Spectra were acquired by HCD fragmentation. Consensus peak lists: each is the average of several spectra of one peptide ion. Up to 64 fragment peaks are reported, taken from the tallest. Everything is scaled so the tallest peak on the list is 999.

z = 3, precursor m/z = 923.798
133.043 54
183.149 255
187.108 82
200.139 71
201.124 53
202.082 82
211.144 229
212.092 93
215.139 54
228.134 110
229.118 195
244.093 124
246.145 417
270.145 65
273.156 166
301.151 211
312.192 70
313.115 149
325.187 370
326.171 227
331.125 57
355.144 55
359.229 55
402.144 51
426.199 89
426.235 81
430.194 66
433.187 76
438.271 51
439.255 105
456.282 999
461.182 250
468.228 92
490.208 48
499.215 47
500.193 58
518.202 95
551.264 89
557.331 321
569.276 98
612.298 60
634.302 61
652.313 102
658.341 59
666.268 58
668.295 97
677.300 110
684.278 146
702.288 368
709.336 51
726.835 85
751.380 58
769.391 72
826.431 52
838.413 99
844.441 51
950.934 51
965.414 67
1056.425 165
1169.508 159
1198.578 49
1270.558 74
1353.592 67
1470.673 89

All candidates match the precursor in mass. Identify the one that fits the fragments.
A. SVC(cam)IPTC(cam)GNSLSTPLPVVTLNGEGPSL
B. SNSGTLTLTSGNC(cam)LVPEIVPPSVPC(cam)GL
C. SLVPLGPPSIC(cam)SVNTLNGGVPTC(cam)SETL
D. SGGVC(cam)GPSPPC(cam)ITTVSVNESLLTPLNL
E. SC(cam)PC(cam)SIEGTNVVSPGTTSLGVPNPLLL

SGGVC(cam)GPSPPC(cam)ITTVSVNESLLTPLNL, candidate D. The counts of b and y ions that match are 2 for A, 2 for B, 1 for C, 13 for D and 0 for E.

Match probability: 99%
Annotation:
133.043 C(cam) immonium
183.149 internal PL-CO
187.108 internal VS
201.124 internal TV
202.082 b3
211.144 internal PL
215.139 internal IT
228.134 y2-H2O
229.118 y2-NH3
244.093 internal NE
246.145 y2
273.156 a4
301.151 b4
312.192 internal LTP
313.115 internal NES-H2O
325.187 internal PLN
331.125 internal NES
355.144 internal PPC(cam)
359.229 y3
402.144 internal C(cam)GPS
426.235 internal TPLN
430.194 internal SVNE
433.187 a5
438.271 y4-H2O
439.255 y4-NH3
456.282 y4
461.182 b5
468.228 internal PPC(cam)I
490.208 a6
500.193 b6-H2O
518.202 b6
557.331 y5
569.276 internal PPC(cam)IT
652.313 internal PSPPC(cam)I
684.278 b8-H2O
702.288 b8
1056.425 b11
1169.508 b12
1270.558 b13
1353.592 b14-H2O
1470.673 b15